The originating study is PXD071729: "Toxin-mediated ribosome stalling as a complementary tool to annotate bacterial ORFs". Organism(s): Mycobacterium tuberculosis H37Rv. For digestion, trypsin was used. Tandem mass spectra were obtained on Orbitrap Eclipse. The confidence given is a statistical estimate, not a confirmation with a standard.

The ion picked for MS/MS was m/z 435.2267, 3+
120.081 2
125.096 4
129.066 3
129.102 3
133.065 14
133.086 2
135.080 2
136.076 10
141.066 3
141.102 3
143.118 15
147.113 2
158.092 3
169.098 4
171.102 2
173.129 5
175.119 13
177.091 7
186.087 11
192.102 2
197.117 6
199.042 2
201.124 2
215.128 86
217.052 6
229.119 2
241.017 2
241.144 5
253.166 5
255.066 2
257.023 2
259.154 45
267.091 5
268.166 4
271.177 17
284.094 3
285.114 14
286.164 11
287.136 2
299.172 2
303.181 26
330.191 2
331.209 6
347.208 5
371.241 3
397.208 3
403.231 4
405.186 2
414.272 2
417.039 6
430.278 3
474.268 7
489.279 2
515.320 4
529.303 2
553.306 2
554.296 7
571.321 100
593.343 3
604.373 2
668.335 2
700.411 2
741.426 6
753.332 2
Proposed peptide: VPAENAEYVGVR 90%
Chemical formula: C57H90N16O19; Theoretical neutral mass: 1302.6568 Da; Precursor mass error: +1.1 ppm; Bond coverage: 6 of 11; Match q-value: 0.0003; Neutral mass: 1302.658 Da; Order not fixed by the main ion series: V1-A3, N5-E7, G10-V11
Interpreted peaks: imm(Y) = 136.076, y1-NH3 = 158.092, y1 = 175.119, b3 = 268.166, y3 = 331.209, b4 = 397.208, y4 = 430.278, y5 = 593.343
Apparently also in the isolation window: GAGIPAVER, charge 2, m/z 435.25; its peaks: b2 = 129.066, b3 = 186.087, b4 = 299.172, y3 = 403.231, y4 = 474.268, y5 = 571.321, y7 = 741.426